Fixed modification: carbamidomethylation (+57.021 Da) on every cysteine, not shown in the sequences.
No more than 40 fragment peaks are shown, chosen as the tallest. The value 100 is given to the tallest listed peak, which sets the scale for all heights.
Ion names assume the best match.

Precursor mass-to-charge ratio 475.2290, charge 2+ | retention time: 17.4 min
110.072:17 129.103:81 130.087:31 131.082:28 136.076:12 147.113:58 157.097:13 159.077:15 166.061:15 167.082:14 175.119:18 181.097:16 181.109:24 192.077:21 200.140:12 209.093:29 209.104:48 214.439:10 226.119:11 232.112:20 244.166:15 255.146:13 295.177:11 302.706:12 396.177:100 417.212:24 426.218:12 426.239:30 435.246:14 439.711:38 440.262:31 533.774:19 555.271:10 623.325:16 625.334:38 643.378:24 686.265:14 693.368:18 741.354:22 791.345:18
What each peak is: 110.07: immonium H, 129.10: y1-H2O, 130.09: y1-NH3, 147.11: y1, 181.11: a2, 209.10: b2, 426.24: precursor-H3PO4^2, 439.71: y7^2, 643.38: y6-H3PO4, 686.27: b6-H2O, 741.35: y6
Ranked matches: {"AHS(+79.97)LNTVK": 0.90}
PTMs: phosphorylation on S3
Formula: C37H65N12O15P
Precursor mass error: +0.5 ppm
Explained intensity: 40%
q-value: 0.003
Precursor neutral mass: 948.443 Da

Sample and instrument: Biological source: Homo sapiens. Experimental condition: material: brain tissue, hippocampal formation; clinical group: Alzheimer's disease (Braak stage III-IV); extract: Fe(III)-IMAC phosphopeptide enrichment. Digestion enzyme: trypsin. Instrument: Q Exactive HF (fragmentation by HCD).